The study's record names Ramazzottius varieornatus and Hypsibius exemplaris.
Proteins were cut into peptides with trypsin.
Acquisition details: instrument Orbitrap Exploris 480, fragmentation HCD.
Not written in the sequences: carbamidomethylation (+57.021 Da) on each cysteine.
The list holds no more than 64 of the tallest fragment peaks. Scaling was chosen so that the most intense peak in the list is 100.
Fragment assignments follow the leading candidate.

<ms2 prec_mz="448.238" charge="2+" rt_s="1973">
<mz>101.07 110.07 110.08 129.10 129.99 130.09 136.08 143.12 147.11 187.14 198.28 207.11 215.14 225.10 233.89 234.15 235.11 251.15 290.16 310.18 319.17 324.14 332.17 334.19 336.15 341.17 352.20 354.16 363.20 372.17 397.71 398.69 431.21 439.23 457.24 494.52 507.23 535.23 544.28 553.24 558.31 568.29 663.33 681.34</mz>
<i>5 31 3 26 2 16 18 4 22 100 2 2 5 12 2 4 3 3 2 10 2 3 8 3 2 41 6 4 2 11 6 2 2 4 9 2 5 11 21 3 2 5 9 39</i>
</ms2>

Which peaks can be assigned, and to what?
147.11  y1 +K
310.18  y2 +Y
457.24  y3 +F
544.28  y4 +S
681.34  y5 +H
341.17  y5²⁺
397.71  y6²⁺ +I
215.14  b2 +TI
352.20  b3 +H
439.23  b4 +S
129.10  y1-H2O
130.09  y1-NH3
663.33  y5-H2O
332.17  y5-H2O²⁺
334.19  b3-H2O
568.29  b5-H2O
187.14  a2
207.11  int SF-CO
225.10  int HS
235.11  int SF
251.15  int IH
354.16  int HSF-H2O
372.17  int HSF
535.23  int HSFY
110.07  immonium H
136.08  immonium Y

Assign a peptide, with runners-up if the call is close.
TIHSFYK
Posterior probability: 99%

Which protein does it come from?
Secretory-abundant heat soluble protein 33020 (SAHS 33020, P0CU39, Hypsibius exemplaris), residues 67 to 73.